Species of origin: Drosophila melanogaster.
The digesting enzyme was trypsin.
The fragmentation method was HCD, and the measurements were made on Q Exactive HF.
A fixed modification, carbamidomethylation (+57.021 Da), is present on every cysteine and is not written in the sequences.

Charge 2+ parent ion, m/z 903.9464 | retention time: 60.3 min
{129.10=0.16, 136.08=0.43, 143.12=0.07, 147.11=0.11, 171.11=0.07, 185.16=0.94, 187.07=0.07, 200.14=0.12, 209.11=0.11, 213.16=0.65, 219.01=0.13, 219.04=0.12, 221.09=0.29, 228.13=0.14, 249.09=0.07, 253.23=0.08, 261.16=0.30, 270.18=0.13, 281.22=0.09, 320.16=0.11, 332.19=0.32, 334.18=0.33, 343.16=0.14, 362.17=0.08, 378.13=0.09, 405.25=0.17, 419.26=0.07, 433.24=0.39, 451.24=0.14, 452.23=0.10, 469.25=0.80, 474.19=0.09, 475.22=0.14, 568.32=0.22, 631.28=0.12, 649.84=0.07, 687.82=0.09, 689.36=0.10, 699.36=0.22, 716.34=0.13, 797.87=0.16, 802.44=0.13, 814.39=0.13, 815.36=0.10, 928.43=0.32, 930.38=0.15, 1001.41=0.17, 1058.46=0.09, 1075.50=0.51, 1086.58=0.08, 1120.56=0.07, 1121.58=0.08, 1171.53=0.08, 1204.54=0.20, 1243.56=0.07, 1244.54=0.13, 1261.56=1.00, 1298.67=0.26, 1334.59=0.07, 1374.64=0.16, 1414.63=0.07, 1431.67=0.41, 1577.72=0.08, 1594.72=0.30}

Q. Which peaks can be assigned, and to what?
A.
  147.11 y1 +K
  261.16 y2 +N
  332.19 y3 +A
  469.25 y4 +H
  568.32 y5 +V
  699.36 y6 +M
  814.39 y7 +D
  928.43 y8 +N
  1075.50 y9 +F
  1204.54 y10 +E
  1261.56 y11 +G
  631.28 y11 2+
  1374.64 y12 +L
  687.82 y12 2+
  1431.67 y13 +G
  716.34 y13 2+
  1594.72 y14 +Y
  797.87 y14 2+
  213.16 b2 +VI
  433.24 b4 +YG
  129.10 y1-H2O
  451.24 y4-H2O
  452.23 y4-NH3
  1058.46 y9-NH3
  1243.56 y11-H2O
  1244.54 y11-NH3
  1414.63 y13-NH3
  185.16 a2
  405.25 a4
  143.12 int(GL-CO)
  171.11 int(GL)
  187.07 int(GE)
  209.11 int(HA)
  221.09 int(YG)
  228.13 int(GLG)
  334.18 int(IYG)
  136.08 immonium Y

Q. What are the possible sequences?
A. VIYGLGEFNDMVHANK
Match probability: 99%
Other possibilities: nothing close

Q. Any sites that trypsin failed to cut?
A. No missed cleavages.